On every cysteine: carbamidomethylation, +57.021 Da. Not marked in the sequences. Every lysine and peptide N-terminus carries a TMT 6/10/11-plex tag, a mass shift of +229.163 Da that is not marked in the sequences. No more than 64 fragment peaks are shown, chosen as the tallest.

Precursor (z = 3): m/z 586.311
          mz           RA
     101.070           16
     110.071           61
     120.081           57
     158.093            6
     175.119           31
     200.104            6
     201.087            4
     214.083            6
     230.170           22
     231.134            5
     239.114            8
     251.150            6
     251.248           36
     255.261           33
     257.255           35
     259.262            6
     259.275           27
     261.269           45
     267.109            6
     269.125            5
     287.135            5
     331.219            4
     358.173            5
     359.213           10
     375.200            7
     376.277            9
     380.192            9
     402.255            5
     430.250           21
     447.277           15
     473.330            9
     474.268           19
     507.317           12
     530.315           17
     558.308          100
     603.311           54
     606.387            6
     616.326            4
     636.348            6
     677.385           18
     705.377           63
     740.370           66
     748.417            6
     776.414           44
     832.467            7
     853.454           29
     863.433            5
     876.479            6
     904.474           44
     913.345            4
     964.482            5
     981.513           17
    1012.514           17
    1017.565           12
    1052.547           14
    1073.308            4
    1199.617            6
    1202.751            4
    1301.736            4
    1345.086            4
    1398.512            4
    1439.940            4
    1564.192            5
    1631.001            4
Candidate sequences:
1. EAQFAQLHEVAER | 0.99
Formula: C74[13C]4H122N21[15N]O24 | Calculated monoisotopic mass: 1755.9107 Da | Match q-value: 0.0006 | Observed mass: 1755.911 Da | Order taken from the database: A11-E12
Labelled peaks: immonium Q = 101.070, immonium H = 110.071, immonium F = 120.081, y1-NH3 = 158.093, y1 = 175.119, internal-AQ = 200.104, internal-AE = 201.087, intact tag = 230.170, internal-HE-CO = 239.114, internal-LH = 251.150, internal-HE = 267.109, y2-NH3 = 287.135, a1 = 331.219, y3-NH3 = 358.173, b1 = 359.213, y3 = 375.200, internal-LHE = 380.192, a2 = 402.255, b2 = 430.250, y4 = 474.268, a3 = 530.315, b3 = 558.308, y5 = 603.311, a4 = 677.385, b4 = 705.377, y6 = 740.370, a5 = 748.417, b5 = 776.414, y7 = 853.454, a6 = 876.479, b6 = 904.474, y8-NH3 = 964.482, y8 = 981.513, b7 = 1017.565, y9 = 1052.547, y10 = 1199.617

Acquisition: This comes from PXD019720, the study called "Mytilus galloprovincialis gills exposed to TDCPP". The specimen is from Mytilus galloprovincialis. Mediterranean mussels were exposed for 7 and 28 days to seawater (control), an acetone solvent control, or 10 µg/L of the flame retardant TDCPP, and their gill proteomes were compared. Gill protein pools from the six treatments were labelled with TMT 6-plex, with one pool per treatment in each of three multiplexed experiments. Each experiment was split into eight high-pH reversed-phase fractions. Recorded for this sample: run type: fraction series; material: gills; mixed conditions: control, solvent control (acetone) and TDCPP 10 µg/L at 7 and 28 days; extract: high pH reversed-phase peptide fraction; fraction: fraction 3. Peptides were generated by digestion with trypsin. The mass spectrometer was LTQ Orbitrap Elite.